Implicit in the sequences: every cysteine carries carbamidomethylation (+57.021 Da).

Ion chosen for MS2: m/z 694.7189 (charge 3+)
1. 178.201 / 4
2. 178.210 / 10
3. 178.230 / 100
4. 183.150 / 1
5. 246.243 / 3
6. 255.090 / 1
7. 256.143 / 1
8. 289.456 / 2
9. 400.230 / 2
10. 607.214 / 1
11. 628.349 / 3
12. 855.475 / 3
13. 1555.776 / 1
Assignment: KVIEILM(+15.99)TPWNIIDQPR - possible
Precursor neutral mass: 2081.135 Da
Labelled peaks:
1. 178.201 / 4 (unassigned)
2. 178.210 / 10 (unassigned)
3. 178.230 / 100 (unassigned)
4. 183.150 / 1 (unassigned)
5. 246.243 / 3 (unassigned)
6. 255.090 / 1 (unassigned)
7. 256.143 / 1 (unassigned)
8. 289.456 / 2 (unassigned)
9. 400.230 / 2 (y3)
10. 607.214 / 1 (unassigned)
11. 628.349 / 3 (y5)
12. 855.475 / 3 (y7)
13. 1555.776 / 1 (unassigned)

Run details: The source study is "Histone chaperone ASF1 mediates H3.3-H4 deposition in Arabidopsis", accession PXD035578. The biological source of the sample is Arabidopsis thaliana. Co-immunoprecipitation of epitope-tagged ASF1 from young inflorescences; urea digestion with Lys-C and trypsin; C18 desalting; 140 min nano-LC gradient on an in-house ReproSil C18 column; Orbitrap Fusion/Lumos MS/MS. Sample conditions: strain: Col-0; method: IP-MS, 140 min gradient, Orbitrap. The peptides result from digestion with trypsin. Fragmented by HCD.